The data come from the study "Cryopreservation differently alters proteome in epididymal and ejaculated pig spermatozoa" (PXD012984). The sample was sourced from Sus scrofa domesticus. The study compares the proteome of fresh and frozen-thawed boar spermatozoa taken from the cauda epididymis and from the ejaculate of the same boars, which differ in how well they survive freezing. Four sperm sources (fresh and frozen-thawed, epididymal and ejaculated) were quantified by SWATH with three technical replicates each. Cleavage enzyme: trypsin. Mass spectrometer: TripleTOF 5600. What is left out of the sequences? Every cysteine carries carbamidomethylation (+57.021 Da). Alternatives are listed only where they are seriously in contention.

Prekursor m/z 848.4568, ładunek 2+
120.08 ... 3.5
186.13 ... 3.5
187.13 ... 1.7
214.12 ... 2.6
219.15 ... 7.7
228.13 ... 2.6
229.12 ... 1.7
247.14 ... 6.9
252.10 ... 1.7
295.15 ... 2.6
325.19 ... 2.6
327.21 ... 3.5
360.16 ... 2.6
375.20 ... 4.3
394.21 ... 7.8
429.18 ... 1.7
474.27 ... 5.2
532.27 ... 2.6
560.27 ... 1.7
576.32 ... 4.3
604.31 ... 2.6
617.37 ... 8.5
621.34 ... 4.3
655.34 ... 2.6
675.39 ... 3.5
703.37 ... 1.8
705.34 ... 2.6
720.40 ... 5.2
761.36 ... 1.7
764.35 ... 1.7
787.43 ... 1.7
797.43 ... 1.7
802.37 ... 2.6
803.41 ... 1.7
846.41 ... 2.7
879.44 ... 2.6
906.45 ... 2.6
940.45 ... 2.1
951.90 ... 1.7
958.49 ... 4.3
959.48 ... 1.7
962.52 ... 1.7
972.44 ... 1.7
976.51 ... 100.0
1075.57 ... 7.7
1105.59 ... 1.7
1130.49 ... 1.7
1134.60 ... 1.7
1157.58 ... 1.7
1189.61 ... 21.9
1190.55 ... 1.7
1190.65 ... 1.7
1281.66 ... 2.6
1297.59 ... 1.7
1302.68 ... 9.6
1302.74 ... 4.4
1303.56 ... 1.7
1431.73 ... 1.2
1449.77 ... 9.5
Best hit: VFFLNVPFDSILER 99%
Modified residues: none; Monoisotopic mass: 1694.9032 Da; Precursor error: -2.4 ppm; Intensity explained: 75%; Bond coverage: 7 of 13
Assigned peaks:
617.37: y5
879.44: y7
976.51: y8
1075.57: y9
1189.61: y10
1302.68: y11
1449.77: y12
247.14: b2
394.21: b3
621.34: b5
720.40: b6
958.49: y8-H2O
959.48: y8-NH3
1431.73: y12-H2O
604.31: b5-NH3
703.37: b6-NH3
219.15: a2
214.12: NV internal
228.13: LN internal
295.15: FF internal
360.16: PFD internal
375.20: FLN internal
474.27: FLNV internal
560.27: PFDSI internal
120.08: immonium F